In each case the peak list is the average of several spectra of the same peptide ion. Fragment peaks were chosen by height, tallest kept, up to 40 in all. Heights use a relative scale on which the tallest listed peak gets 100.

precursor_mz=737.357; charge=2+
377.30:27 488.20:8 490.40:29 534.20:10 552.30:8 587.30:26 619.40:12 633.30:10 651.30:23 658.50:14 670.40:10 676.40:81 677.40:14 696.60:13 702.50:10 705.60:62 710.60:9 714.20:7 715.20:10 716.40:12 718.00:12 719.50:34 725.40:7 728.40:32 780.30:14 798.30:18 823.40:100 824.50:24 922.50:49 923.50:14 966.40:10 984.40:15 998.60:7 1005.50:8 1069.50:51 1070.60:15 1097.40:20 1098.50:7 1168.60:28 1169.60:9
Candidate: TGM[Oxidation]VM[Oxidation]VFGEITTR
Chance of being right: 99%
Molecular formula: C62H104N16O21S2; Backbone bonds with an ion: 9 of 12; Protein: S-adenosylmethionine synthase (sam1, O60198); Residues the ladder does not order: T1-G2, T11-R13
Peak assignments: [(377.30, "y3"), (490.40, "y4"), (534.20, "b5-H2O"), (552.30, "b5"), (619.40, "y5"), (633.30, "b6-H2O"), (651.30, "b6"), (658.50, "y11 2+"), (676.40, "y6"), (677.40, "y6 13C"), (728.40, "precursor-H2O 2+"), (780.30, "b7-H2O"), (798.30, "b7"), (823.40, "y7"), (824.50, "y7 13C"), (922.50, "y8"), (923.50, "y8 13C"), (966.40, "b9-H2O"), (984.40, "b9"), (1069.50, "y9"), (1070.60, "y9 13C"), (1097.40, "b10"), (1098.50, "b10 13C"), (1168.60, "y10"), (1169.60, "y10 13C")]

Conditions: Organism of origin: Schizosaccharomyces pombe. The method of fragmentation was CID. Fragment m/z values are accurate only to about 0.5.